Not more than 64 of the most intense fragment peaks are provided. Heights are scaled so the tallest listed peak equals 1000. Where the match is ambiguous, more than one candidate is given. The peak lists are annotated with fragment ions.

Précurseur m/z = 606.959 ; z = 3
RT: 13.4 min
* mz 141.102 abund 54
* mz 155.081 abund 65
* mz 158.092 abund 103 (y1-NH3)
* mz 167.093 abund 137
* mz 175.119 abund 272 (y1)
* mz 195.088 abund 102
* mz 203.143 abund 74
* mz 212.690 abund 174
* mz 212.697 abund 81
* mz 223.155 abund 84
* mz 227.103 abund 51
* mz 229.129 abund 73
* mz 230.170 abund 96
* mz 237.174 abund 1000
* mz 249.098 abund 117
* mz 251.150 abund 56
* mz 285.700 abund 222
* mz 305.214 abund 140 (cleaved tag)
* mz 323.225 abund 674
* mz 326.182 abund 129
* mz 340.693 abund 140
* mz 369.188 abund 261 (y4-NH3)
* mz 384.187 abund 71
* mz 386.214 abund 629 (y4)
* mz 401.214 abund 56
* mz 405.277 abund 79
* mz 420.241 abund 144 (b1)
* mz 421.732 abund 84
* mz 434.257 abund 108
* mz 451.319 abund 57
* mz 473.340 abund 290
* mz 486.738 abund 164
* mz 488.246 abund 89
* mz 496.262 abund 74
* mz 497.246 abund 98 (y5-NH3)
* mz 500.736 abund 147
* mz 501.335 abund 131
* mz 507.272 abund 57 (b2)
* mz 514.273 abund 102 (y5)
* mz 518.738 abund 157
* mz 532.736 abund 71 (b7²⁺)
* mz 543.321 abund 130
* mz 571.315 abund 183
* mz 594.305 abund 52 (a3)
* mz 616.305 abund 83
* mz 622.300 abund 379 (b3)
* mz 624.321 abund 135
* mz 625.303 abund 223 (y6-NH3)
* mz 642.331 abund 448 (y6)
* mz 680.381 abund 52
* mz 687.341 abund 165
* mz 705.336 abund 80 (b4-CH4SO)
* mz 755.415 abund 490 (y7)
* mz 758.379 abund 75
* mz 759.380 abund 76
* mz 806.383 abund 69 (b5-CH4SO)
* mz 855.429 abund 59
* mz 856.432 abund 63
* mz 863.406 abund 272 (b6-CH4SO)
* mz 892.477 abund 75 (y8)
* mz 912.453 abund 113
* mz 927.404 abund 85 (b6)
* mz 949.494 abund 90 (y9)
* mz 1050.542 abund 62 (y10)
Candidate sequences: {"[+304.2071]-DSDM[+15.9949]TGHIQQPGGR": "99%"}
PTMs: a TMTpro tag on the N-terminus and oxidation on M4 | Elemental formula: C67[13C]7H120N22[15N]2O27S | Monoisotopic mass: 1817.8651 Da | Explained intensity: 41% | Protein: Solute carrier family 7 (Cationic amino acid transporter, y+ system), member 10, isoform CRA_a (Slc7a10, A6JAA4) | Location: 4-17 | Organism: Rattus norvegicus

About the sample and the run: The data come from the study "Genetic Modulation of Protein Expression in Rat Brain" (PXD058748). Origin (species): Rattus norvegicus. Conditions of this sample: material: whole brain. Digestion was done with trypsin. Tandem mass spectra were obtained on Orbitrap Fusion by means of HCD fragmentation.